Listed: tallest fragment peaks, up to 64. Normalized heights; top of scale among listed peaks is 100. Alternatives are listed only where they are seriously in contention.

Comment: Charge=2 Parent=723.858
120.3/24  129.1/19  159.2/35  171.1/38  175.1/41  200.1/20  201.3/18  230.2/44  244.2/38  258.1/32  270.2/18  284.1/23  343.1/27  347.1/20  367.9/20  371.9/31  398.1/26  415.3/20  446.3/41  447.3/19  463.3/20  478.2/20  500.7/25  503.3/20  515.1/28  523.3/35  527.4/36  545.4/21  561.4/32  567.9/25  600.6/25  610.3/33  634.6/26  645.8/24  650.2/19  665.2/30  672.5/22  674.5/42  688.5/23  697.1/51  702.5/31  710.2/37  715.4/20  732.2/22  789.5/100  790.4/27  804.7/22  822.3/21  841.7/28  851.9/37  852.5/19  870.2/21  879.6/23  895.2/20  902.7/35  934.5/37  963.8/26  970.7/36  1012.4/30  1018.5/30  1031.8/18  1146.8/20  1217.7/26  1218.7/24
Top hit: TGAADELDLDGTIR, 99%
Modifications: none | Matched intensity: 27% | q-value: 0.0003 | Measured neutral mass: 1445.701 Da
Ion assignments: 789.5 (y(7)), 230.2 (b(3)), 674.5 (y(6)), 175.1 (y(1)), 446.3 (y(4)), 159.2 (b(2)), 902.7 (y(8)), 561.4 (y(5)), 790.4 (y(7) 13C), 1217.7 (y(11)), 1218.7 (y(11) 13C), 545.4 (b(6)), 270.2 (y(2)-18)

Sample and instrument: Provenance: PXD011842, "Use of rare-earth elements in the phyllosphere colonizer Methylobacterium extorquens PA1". The sample under study is from Methylorubrum extorquens PA1. The sample: strain: PA1; material: bacterial cells. Digested with trypsin. Instrument = Orbitrap Fusion; fragmentation = HCD. Fragment tolerance: 0.5 m/z.